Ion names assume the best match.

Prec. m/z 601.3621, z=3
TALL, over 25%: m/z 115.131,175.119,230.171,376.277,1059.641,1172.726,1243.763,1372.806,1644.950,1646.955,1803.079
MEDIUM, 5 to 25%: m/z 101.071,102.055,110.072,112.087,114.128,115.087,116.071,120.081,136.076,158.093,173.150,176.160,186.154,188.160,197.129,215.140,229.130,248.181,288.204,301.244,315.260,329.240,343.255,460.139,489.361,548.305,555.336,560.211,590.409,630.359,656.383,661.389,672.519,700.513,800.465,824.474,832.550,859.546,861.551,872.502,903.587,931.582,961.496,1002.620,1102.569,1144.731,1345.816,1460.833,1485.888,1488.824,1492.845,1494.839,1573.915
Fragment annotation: {"imm. E": 102.055, "imm. R-NH3": 112.087, "y1-NH3+": 158.093, "y1+": 175.119, "y2-NH3+": 229.130, "intact tag": 230.171, "a1+": 315.260, "b1+": 343.255, "y6+": 630.359, "a2+": 672.519, "b2+": 700.513, "y8+": 800.465, "a3+": 832.550, "a4+": 903.587, "b4+": 931.582, "b5+": 1002.620, "b6+": 1059.641, "y11+": 1102.569, "a7+": 1144.731, "b7+": 1172.726, "b8+": 1243.763, "b9+": 1372.806, "b10+": 1485.888}
Putative peptide: (tmt)-LK(tmt)C(cam)AAGLAELAAR
Probability: 99%
Explained intensity: 45%; Bond coverage: 10 of 12; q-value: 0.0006; Protein match: COP9 signalosome complex subunit 1 (GPS1, Q13098); Position in protein: 249-261; Measured neutral mass: 1801.064 Da

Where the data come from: Sample species: Homo sapiens. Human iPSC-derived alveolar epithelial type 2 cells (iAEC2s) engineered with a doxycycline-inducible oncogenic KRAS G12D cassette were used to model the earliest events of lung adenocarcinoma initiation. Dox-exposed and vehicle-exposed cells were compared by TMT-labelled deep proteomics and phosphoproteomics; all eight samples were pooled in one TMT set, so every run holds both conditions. Sample details: strain: iPSC line with NKX2-1 GFP and SFTPC tdTomato reporters; material: iPSC-derived alveolar epithelial type 2 cells; genotype: doxycycline-inducible KRAS G12D in AAVS1; extract: whole proteome; tmt mix: doxycycline vs vehicle. The protein sample was treated with trypsin for digestion. The measurements were made on Q Exactive HF-X. Fragment m/z values are singly charged equivalents where a charge could be assigned, and as recorded otherwise.